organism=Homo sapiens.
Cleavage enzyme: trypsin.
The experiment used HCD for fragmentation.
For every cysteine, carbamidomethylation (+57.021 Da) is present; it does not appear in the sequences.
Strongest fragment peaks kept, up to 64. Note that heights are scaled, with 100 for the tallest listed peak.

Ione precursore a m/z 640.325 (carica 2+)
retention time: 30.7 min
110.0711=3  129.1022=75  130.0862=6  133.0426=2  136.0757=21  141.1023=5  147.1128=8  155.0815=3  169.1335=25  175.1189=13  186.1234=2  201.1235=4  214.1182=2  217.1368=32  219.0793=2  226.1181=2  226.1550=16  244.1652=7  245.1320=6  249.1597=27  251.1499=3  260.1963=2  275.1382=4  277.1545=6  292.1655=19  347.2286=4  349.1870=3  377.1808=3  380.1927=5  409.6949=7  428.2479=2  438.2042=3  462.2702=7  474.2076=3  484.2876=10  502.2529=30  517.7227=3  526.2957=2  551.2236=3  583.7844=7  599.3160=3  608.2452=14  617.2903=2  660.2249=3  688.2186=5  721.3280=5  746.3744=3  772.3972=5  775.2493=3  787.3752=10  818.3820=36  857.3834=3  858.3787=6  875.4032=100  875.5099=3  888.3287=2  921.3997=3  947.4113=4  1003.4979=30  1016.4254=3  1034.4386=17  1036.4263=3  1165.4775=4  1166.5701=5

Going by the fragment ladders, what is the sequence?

The 2+ precursor at m/z 640.325 corresponds to a neutral mass of 1278.635 Da.

y ions read from the C-terminal end; the starting point is water plus a proton (19.018):
y1 175.1189: +156.1011 = R
y ion 551.2236: +376.1047 = residues not identified by this step
y ion 608.2452: +57.0216 = G
y ion 721.3280: +113.0828 = L/I
y ion 818.3820: +97.0540 = P
y ion 875.4032: +57.0212 = G
y ion 1003.4979: +128.0947 = K
y ion 1166.5701: +163.0722 = Y
From the final y ion to the full peptide (MH+): 113.07 = L/I

b-ion series, N-terminus onward, starting at 1.007 (a proton):
b2 277.1545: +276.1472 = possibly L/I + Y (order not shown)
b4 462.2702: +185.1157 = possibly G + K (order not shown)

Together the steps give LYKGPLG<gap 376.1047>R, with each open stretch written as its mass. L is written for L/I.

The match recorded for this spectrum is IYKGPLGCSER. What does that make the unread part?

The gap of 376.1047 is C[Carbamidomethyl]SE, calculated 376.105.
The whole peptide comes to 1278.639 Da, against 1278.635 measured.

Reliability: 99%
Peak assignments:
  875.4032 y8
  818.3820 y7
  1003.4979 y9
  502.2529 y9^2
  249.1597 a2
  136.0757 Imm-Y
  292.1655 internal-YK
  608.2452 y5
  175.1189 y1
  583.7844 y10^2
  409.6949 y7^2
  462.2702 b4
  858.3787 y8-17
  277.1545 b2
  1166.5701 y10
  721.3280 y6
  551.2236 y4
  155.0815 internal-GP
  349.1870 internal-YKG
  438.2042 y8^2
  133.0426 Imm-C(cam)
  186.1234 internal-KG